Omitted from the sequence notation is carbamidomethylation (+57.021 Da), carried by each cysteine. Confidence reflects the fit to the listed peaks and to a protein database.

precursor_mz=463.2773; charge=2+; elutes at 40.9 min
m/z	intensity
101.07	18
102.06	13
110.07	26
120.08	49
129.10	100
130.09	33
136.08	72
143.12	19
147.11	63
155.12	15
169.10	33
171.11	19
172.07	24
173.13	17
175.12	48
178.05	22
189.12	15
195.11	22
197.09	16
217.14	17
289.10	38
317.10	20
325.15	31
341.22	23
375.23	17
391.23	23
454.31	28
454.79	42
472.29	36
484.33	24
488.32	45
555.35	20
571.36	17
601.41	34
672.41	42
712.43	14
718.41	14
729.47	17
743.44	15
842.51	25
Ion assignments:
175.12 → y(1) +R
375.23 → y(3) +LS
488.32 → y(4) +I
601.41 → y(5) +I
729.47 → y(6) +Q
197.09 → b(2) +(+42.01)-GP
325.15 → b(3) +Q
169.10 → a(2)
101.07 → Q immonium
Best match: (+42.01)-GPQIILSR
Conf.: fairly high, 85%
Modifications: acetylation on the N-terminus | Calculated monoisotopic mass: 924.5393 Da | Error: +0.8 ppm | Neutral mass: 924.540 Da

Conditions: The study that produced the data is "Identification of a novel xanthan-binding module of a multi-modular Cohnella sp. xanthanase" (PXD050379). This sample is of Cohnella sp. origin. Cleaved with trypsin. Acquisition details: instrument Q Exactive HF, fragmentation HCD.